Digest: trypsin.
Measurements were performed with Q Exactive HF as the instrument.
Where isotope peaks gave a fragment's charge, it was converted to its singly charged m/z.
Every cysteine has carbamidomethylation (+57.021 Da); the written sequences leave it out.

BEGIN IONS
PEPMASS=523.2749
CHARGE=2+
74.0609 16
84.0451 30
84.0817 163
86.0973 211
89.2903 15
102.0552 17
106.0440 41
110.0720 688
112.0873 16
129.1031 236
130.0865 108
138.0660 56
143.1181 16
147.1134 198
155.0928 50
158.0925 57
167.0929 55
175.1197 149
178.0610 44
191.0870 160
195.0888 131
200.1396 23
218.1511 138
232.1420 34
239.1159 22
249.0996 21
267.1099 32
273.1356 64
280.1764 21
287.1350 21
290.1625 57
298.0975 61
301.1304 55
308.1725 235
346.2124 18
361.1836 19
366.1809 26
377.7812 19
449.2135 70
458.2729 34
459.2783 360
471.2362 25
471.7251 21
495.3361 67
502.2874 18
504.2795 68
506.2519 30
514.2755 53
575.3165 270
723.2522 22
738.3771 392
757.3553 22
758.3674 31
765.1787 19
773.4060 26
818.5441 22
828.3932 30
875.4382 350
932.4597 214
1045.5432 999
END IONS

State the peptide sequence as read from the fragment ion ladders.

From precursor m/z 523.2749 and charge 2+, the neutral mass comes to 1044.535 Da.

y-ion series, C-terminus onward, starting at 19.018 (water plus a proton):
y1 147.1134: +128.0956 = K
y2 218.1511: +71.0377 = A
y(n) 346.2124: +128.0613 = tentatively Q, or A + G, order unknown
y(n) 504.2795: +158.0671 = tentatively A + S, or G + T, order unknown
y(n) 575.3165: +71.0370 = A
y(n) 738.3771: +163.0606 = Y
y(n) 875.4382: +137.0611 = H
y(n) 932.4597: +57.0215 = G
From the last y ion to the intact peptide (MH+): 113.08 = L/I

b fragments, read from the N-terminus, starting with one proton (1.007):
b(n) 308.1725: +307.1652 = an open gap
b(n) 471.2362: +163.0637 = Y
b(n) 828.3932: +357.1570 = an open gap
MH+ less water exceeds the last b ion by 199.14, corresponding to tentatively A + K, order unknown

That gives LGHYA{158.0671}{128.0613}AK; these steps do not settle the rest. Read L as L or I.

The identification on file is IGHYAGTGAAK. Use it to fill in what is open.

158.0671 = GT (calculated 158.069)
128.0613 = GA (calculated 128.059)
Total: 1044.535 Da calculated, 1044.535 Da from the precursor.

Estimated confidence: secure, 99%
Matched peaks: 74.0609 imm T, 84.0817 imm K-NH3, 86.0973 imm L/I, 110.0720 imm H, 129.1031 y1-H2O, 130.0865 y1-NH3, 143.1181 a2, 147.1134 y1, 167.0929 internal GH-CO, 195.0888 internal GH, 200.1396 y2-H2O, 218.1511 y2, 273.1356 internal HY-CO, 280.1764 a3, 287.1350 internal AGTG, 290.1625 b3-H2O, 301.1304 internal HY, 308.1725 b3, 346.2124 y4, 361.1836 y8-NH3²⁺, 471.2362 b4, 504.2795 y6, 514.2755 precursor-H2O²⁺, 575.3165 y7, 738.3771 y8, 828.3932 b9, 875.4382 y9, 932.4597 y10, 1045.5432 precursor